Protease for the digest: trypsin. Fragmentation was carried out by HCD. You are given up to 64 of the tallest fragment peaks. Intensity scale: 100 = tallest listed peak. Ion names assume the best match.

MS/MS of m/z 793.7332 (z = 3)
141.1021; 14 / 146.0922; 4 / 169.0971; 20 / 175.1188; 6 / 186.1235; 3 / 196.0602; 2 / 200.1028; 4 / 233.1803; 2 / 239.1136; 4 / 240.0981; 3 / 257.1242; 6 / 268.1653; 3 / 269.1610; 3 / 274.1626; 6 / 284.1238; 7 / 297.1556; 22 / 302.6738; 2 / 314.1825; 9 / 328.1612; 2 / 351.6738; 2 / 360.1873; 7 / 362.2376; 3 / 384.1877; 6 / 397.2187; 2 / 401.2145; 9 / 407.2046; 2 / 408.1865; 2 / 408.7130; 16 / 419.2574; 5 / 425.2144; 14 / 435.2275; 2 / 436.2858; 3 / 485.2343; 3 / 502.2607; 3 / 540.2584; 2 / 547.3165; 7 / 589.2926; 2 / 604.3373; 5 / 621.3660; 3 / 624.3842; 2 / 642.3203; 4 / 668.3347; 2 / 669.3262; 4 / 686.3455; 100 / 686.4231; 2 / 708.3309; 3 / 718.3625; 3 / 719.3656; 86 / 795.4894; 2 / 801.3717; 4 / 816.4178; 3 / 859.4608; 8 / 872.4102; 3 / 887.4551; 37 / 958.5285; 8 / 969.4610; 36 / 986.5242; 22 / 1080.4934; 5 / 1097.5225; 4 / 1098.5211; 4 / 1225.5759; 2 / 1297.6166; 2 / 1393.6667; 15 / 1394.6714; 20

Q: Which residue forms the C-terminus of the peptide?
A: Arginine (R).

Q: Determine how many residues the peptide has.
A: Residue count: 21.

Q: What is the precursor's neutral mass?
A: The calculation (m/z − 1.00728) × 3 returns 2378.178 Da.

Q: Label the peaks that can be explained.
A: y1 = 175.1188, y3 = 401.2145, y4 = 502.2607, y5 = 589.2926, y6 = 686.3455, y7 = 801.3717, y8 = 872.4102, y9 = 969.4610, y9(2+) = 485.2343, y10 = 1097.5225, y11 = 1225.5759, y13 = 1393.6667, b1 = 362.2376, b2 = 419.2574, b3 = 547.3165, b4 = 604.3373, b5 = 719.3656, b6 = 816.4178, b7 = 887.4551, b8 = 986.5242, y3-NH3 = 384.1877, y6-H2O = 668.3347, y6-NH3 = 669.3262, y10-NH3 = 1080.4934, y10-H2O(2+) = 540.2584, a7 = 859.4608, a8 = 958.5285, internal PA-CO = 141.1021, internal PA = 169.0971, internal AQ = 200.1028, internal QQ = 257.1242, internal PAV = 268.1653, internal DPA = 284.1238, internal PAQ = 297.1556, internal AQQ = 328.1612, internal PAQQ = 425.2144, y10 13C = 1098.5211, y13 13C = 1394.6714

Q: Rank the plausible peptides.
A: [TMTpro]-GGQGDPAVPAQQPADPSTPER
Conf.: 99%

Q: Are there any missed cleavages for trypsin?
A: It has none.

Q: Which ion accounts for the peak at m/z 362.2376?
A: m/z 362.2376 = b1; the first residue (G), charge 1+.